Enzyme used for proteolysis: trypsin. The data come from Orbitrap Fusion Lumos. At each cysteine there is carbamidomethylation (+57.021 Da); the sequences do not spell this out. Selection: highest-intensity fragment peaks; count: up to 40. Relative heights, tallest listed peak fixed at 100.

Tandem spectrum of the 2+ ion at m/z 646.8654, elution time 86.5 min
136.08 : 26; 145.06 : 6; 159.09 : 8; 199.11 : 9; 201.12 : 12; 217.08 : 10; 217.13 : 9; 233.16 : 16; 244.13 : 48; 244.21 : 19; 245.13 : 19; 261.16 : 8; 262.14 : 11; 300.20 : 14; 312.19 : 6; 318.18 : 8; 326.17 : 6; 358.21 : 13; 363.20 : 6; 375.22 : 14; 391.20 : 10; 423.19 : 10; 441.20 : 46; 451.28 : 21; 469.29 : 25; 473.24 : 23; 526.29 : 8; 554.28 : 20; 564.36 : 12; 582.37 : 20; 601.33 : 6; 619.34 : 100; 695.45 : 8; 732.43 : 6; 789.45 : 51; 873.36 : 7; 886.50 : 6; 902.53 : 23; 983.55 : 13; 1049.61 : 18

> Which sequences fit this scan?
SGVFLGIPFLDK
Estimated confidence: 99%
Also possible: n/a

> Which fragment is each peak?
262.14	y2 +DK
375.22	y3 +L
619.34	y5 +PF
732.43	y6 +I
789.45	y7 +G
902.53	y8 +L
1049.61	y9 +F
145.06	b2 +SG
244.13	b3 +V
391.20	b4 +F
601.33	y5-H2O
363.20	a4
217.13	int. PF-CO
233.16	int. FL-CO
245.13	int. PF
261.16	int. FL
318.18	int. FLG
358.21	int. IPF
473.24	int. PFLD